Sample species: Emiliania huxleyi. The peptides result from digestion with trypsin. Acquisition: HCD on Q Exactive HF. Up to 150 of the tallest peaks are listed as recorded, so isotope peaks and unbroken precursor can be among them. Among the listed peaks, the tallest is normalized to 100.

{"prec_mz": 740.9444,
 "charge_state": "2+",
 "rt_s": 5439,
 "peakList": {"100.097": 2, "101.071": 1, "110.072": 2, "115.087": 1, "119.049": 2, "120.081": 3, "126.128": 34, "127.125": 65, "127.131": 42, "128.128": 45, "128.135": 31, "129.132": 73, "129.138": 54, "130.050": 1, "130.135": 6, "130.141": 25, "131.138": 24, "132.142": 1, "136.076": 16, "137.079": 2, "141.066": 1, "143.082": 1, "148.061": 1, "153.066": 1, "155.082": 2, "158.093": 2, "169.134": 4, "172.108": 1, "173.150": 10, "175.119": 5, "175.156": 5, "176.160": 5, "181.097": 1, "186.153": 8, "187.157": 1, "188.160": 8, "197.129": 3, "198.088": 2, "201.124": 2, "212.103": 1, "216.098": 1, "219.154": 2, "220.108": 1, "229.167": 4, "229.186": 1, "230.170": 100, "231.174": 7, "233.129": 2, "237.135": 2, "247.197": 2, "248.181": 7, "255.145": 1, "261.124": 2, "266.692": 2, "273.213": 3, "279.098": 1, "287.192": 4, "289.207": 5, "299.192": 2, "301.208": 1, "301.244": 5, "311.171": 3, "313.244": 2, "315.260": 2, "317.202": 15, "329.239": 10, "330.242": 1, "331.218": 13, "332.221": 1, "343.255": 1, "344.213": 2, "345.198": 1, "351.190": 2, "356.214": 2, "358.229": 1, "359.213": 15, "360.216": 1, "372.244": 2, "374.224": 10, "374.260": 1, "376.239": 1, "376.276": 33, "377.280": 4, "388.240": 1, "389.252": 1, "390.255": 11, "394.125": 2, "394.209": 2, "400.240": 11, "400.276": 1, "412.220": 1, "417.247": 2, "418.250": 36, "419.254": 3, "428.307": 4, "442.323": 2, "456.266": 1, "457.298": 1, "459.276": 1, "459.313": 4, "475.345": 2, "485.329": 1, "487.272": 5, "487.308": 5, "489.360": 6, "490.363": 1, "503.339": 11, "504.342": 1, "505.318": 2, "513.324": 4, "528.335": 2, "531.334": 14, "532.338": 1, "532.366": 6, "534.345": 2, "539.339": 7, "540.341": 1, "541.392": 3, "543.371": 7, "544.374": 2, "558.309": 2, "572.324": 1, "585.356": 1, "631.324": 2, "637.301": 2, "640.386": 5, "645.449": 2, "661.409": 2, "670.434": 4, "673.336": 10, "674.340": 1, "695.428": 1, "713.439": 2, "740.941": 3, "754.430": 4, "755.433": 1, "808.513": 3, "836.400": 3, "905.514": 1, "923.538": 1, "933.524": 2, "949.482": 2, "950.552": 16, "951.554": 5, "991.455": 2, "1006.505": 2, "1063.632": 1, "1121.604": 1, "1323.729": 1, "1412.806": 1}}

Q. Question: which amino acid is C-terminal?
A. Lysine [K].

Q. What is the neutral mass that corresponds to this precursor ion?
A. Neutral mass: 1479.874 Da; formula: (m/z − 1.00728) × 2.

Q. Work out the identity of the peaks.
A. 376.276: y1 | 539.339: y2 | 640.386: y3 | 754.430: y4 | 950.552: y6 | 1063.632: y7 | 317.202: b1 | 418.250: b2 | 531.334: b3 | 933.524: y6-NH3 | 400.240: b2-H2O | 513.324: b3-H2O | 289.207: a1 | 390.255: a2 | 503.339: a3 | 740.941: parent 2+ | 311.171: int. PVN | 412.220: int. PVNT | 136.076: imm(Y) | 230.170: tag ion | 126.128: reporter ion | 127.125: reporter ion | 127.131: reporter ion | 128.128: reporter ion | 128.135: reporter ion | 129.132: reporter ion | 129.138: reporter ion | 130.135: reporter ion | 130.141: reporter ion | 131.138: reporter ion | 132.142: reporter ion iso1 | 137.079: imm(Y) iso1 | 231.174: tag ion iso1 | 377.280: y1 iso1 | 419.254: b2 iso1 | 504.342: a3 iso1 | 532.338: b3 iso1 | 540.341: y2 iso1 | 755.433: y4 iso1 | 951.554: y6 iso1

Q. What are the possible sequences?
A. [+229.1629]-STIPVNTYK[+229.1629] [99%]

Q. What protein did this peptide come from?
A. ferredoxin--NADP(+) reductase (EMIHUDRAFT_361737, R1FYC1), residues 84 to 92; the same sequence is also encoded elsewhere (other genes: 5).

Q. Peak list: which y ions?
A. y1, y2, y3, y4, y6 and y7.

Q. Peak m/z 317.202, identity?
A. The signal at m/z 317.202 is annotated b1: the first residue (S), charge 1+.